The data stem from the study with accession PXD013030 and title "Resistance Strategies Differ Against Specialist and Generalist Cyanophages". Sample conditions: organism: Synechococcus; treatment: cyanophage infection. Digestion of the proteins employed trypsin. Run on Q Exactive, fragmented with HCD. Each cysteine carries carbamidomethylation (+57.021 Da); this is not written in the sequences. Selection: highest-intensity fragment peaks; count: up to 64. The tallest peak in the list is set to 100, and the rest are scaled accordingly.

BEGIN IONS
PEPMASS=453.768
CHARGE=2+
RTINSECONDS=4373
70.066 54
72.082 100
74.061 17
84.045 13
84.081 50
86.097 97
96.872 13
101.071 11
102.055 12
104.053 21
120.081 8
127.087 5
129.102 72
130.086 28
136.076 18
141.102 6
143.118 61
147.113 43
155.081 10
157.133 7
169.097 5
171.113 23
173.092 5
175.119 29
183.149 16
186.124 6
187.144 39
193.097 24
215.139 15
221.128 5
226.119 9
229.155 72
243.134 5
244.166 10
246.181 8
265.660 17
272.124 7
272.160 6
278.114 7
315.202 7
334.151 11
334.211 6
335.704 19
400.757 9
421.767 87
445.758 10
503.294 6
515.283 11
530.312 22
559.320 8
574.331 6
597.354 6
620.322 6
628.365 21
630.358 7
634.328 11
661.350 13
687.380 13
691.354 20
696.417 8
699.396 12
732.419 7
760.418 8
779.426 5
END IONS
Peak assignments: y1 (147.11); y2 (246.18); b4 (530.31); b4++ (265.66); b5 (661.35); b6 (760.42); y1-H2O (129.10); y1-NH3 (130.09); y2-NH3 (229.16); b5-CH4SO (597.35); parent-CH4SO++ (421.77); imm(V) (72.08); imm(K-NH3) (84.08); imm(L/I) (86.10); imm(M) (104.05)
Sequences that fit: {"RILM[Oxidation]MVK": "85%"}
Modified residues: oxidation on M4 | Matched intensity: 50% | Bond coverage: 3 of 6 | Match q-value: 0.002 | Order taken from the database: R1-M4